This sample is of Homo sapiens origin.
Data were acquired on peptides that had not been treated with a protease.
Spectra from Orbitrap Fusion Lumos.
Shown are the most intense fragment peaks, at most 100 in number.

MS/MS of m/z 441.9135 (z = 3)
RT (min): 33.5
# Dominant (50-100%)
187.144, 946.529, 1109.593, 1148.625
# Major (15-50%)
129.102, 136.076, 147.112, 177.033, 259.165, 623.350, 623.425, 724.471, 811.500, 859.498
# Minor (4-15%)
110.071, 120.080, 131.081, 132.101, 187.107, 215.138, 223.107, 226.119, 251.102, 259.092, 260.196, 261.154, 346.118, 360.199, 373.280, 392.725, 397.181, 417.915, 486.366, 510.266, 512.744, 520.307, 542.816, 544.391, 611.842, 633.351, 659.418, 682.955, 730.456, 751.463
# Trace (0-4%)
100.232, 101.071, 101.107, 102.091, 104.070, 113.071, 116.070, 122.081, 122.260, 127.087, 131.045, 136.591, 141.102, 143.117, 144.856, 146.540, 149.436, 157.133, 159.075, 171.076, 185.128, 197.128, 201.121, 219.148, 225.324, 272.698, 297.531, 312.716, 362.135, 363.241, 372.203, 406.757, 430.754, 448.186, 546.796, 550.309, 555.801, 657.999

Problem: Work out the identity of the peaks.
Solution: y1 +K = 147.11; y4 +LRK = 544.39; y4++ = 272.70; y5 +D = 659.42; y6 +A = 730.46; y7 +E = 859.50; y8 +S = 946.53; y9 +Y = 1109.59; y10++ +I = 611.84; b2 +TI = 215.14; y1-H2O = 129.10; b2-H2O = 197.13; a2 = 187.14; internal YS-CO = 223.11; internal YS = 251.10; immonium K = 101.11; immonium Y = 136.08

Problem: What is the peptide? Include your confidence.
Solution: TIYSEADLRKK
Match probability: 99%
Alternative assignments: n/a

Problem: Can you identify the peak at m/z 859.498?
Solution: m/z 859.498, ion y7, the last 7 residues (EADLRKK), charge 1+.

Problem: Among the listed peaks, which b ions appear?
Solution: b2.